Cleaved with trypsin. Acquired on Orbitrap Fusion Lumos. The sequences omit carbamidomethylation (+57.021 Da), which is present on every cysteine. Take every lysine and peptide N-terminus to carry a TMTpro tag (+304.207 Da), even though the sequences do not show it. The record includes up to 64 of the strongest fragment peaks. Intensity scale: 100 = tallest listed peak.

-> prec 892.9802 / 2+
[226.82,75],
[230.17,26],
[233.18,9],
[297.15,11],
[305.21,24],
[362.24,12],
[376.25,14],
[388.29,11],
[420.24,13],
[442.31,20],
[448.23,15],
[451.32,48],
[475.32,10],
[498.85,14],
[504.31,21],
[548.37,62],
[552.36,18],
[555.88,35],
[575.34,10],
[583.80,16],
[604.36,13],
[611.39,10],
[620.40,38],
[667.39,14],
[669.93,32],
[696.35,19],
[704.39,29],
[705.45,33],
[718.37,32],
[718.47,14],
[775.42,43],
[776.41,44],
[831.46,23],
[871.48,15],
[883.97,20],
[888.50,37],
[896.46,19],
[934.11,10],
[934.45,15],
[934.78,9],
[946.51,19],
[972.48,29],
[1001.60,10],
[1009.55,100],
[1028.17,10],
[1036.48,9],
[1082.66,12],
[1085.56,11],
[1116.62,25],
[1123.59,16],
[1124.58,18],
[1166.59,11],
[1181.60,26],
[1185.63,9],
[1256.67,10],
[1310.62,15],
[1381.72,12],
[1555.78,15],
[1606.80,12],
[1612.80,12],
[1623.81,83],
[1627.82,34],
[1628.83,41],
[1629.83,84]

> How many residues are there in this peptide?
Length: 14 residues.

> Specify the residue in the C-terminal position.
Arginine (R)

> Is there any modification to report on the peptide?
Nope.

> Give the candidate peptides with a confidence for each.
- GLEGDLGYGMLLSR (0.99)

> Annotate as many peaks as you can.
| m/z | ion |
|---|---|
| 1009.55 | y_9 |
| 776.41 | b_5 |
| 1181.60 | y_11 |
| 305.21 | tag ion |
| 883.97 | p-H2O++ |
| 946.51 | b_7 |
| 896.46 | y_8 |
| 1124.58 | y_10 |
| 871.48 | b_6-H2O |
| 1310.62 | y_12 |
| 604.36 | b_3 |
| 362.24 | b_1 |
| 1166.59 | b_9 |
| 475.32 | b_2 |